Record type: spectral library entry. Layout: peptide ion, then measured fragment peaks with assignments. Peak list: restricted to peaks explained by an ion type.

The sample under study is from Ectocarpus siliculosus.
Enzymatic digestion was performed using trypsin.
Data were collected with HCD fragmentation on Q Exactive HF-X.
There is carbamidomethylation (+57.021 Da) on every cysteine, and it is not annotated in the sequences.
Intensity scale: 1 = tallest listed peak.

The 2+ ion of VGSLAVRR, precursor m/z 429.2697
72.082 <0.999> [imm V] 86.097 <0.514> [imm L/I] 112.087 <0.241> [imm R-NH3] 129.103 <0.472> [a2] 157.097 <0.297> [b2] 175.119 <1.000> [y1] 244.129 <0.274> [b3] 307.709 <0.124> [y5 2+] 351.225 <0.253> [y6 2+] 379.735 <0.554> [y7 2+]
420.265 <0.213> [precursor-H2O 2+] 420.761 <0.211> [precursor-NH3 2+] 484.301 <0.268> [y4-NH3] 501.327 <0.126> [y4] 683.419 <0.129> [b7] 741.442 <0.139> [y7-NH3]
How sure: 99%

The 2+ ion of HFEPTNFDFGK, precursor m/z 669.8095
102.055 <0.170> [imm E] 110.072 <1.000> [imm H] 120.081 <0.497> [imm F] 129.103 <0.439> [y1-H2O] 147.113 <0.220> [y1] 204.135 <0.266> [y2] 216.098 <0.314> [TN internal] 257.140 <0.592> [a2] 285.135 <0.629> [b2] 351.204 <0.344> [y3]
396.167 <0.532> [b3-H2O] 414.177 <0.233> [b3] 925.438 <0.506> [y8] 988.411 <0.157> [b8] 1054.476 <0.200> [y9] 1201.554 <0.155> [y10]
How sure: 99%

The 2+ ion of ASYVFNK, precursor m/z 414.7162
60.045 <0.080> [imm S] 72.082 <0.457> [imm V] 84.082 <0.485> [imm K-NH3] 120.081 <0.696> [imm F] 129.103 <0.787> [y1-H2O] 130.086 <0.184> [y1-NH3] 131.082 <0.271> [a2] 136.076 <1.000> [imm Y] 147.113 <0.313> [y1] 159.077 <0.247> [b2]
261.157 <0.107> [y2] 408.225 <0.249> [y3] 507.295 <0.111> [y4]
How sure: 98%

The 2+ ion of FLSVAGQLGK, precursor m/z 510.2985
72.081 <0.744> [imm V] 84.081 <0.200> [imm K-NH3] 86.097 <0.897> [imm L/I] 120.081 <1.000> [imm F] 129.102 <0.325> [y1-H2O] 143.118 <0.277> [VA-CO internal] 147.113 <0.151> [y1] 171.113 <0.146> [VA internal] 233.165 <0.849> [a2] 261.160 <0.224> [b2]
317.219 <0.127> [y3] 330.182 <0.099> [b3-H2O] 502.301 <0.138> [y5] 573.336 <0.261> [y6] 759.435 <0.409> [y8]
How sure: 99%